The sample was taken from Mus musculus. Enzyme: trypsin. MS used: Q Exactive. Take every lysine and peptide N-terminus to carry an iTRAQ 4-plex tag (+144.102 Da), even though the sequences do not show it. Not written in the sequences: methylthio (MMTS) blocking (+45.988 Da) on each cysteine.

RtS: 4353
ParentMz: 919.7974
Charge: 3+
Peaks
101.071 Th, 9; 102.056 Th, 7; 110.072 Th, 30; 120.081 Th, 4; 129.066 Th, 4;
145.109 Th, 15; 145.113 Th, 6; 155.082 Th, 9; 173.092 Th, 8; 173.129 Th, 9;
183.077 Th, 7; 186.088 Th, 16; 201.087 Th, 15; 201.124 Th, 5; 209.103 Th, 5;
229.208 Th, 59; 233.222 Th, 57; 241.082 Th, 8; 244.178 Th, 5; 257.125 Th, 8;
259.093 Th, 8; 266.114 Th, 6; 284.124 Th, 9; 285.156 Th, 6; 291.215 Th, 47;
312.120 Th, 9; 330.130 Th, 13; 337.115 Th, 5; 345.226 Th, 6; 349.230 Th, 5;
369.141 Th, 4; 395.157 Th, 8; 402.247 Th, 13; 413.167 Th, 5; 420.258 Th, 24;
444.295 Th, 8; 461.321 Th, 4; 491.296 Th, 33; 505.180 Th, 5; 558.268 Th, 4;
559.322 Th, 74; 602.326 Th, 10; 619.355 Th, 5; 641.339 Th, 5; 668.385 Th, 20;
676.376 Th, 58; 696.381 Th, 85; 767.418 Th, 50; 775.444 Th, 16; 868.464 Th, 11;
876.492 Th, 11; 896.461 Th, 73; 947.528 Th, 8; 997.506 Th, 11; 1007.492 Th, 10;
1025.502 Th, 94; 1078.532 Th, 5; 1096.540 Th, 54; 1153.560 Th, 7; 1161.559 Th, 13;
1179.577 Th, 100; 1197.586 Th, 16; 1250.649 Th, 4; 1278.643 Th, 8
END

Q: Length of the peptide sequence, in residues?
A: 24 residues in total.

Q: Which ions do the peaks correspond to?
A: Q immonium 101.071, E immonium 102.056, H immonium 110.072, whole tag 145.109, internal AT-H2O 155.082, internal AT 173.092, internal TV-CO 173.129, internal AE-H2O 183.077, internal GQ 186.088, internal AE 201.087, internal TV 201.124, internal HA 209.103, internal EE-H2O 241.082, b(1) 244.178, internal GQA 257.125, internal EE 259.093, internal VGQ 285.156, y(1) 291.215, internal AEE-H2O 312.120, internal AEE 330.130, b(2) 345.226, y(2)-H2O 402.247, y(2) 420.258, b(3) 444.295, y(3) 491.296, b(4) 559.322, y(4)-NH3 602.326, y(4) 619.355, a(5) 668.385, y(5) 676.376, b(5) 696.381, b(6) 767.418, y(6) 775.444, a(7) 868.464, y(7) 876.492, b(7) 896.461, y(8) 947.528, a(8) 997.506, b(8)-H2O 1007.492, b(8) 1025.502, b(9)-H2O 1078.532, b(9) 1096.540, b(10)-H2O 1179.577, b(10) 1197.586, b(11)-H2O 1278.643

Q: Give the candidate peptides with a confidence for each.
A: VTVDHAEEATVGQAEEATVGQAEK
ID confidence: firm

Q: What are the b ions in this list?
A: b1, b2, b3, b4, b5, b6, b7, b8, b9 and b10.

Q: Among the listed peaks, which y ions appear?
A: y1, y2, y3, y4, y5, y6, y7 and y8.

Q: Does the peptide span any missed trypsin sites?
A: None present.

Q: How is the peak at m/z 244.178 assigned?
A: Ion: b(1). m/z: 244.178. Corresponds to the first residue (V), charge 1+.